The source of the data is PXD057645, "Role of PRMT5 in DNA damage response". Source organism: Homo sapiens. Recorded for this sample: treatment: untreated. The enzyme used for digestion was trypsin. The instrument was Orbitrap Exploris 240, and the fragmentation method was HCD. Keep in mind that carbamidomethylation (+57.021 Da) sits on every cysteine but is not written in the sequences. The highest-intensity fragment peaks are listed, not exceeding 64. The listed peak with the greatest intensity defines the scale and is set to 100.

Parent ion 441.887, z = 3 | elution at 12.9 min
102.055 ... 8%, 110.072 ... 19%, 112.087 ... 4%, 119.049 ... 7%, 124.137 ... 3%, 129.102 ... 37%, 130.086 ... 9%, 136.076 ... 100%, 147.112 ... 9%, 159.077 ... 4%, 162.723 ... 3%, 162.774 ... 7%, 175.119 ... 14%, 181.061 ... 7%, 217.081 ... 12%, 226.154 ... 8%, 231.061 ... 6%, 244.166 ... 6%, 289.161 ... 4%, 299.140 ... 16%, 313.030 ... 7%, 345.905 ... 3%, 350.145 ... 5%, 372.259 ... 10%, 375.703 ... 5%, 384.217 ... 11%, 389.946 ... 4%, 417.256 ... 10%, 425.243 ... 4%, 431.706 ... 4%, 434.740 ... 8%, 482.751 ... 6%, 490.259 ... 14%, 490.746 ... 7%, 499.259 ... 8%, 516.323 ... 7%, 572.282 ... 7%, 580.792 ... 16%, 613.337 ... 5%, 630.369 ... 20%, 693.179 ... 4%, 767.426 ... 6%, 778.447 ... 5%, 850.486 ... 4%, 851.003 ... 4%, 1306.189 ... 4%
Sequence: YYETHNVKNR (prob. 0.99)
Monoisotopic mass: 1322.6367 Da | Share of listed intensity explained: 61% | Bonds covered: 9 of 9 | Measured neutral mass: 1322.639 Da
Ion assignments: 136.076 is immonium Y | 630.369 is y5 | 110.072 is immonium H | 580.792 is y9++ | 299.140 is a2 | 490.259 is y8-H2O++ | 175.119 is y1 | 384.217 is y6++ | 417.256 is y3 | 499.259 is y8++ | 102.055 is immonium E | 434.740 is y7++ | 572.282 is y9-NH3++ | 516.323 is y4 | 490.746 is y8-NH3++ | 767.426 is y6 | 375.703 is y6-NH3++ | 613.337 is y5-NH3 | 289.161 is y2 | 112.087 is immonium R-NH3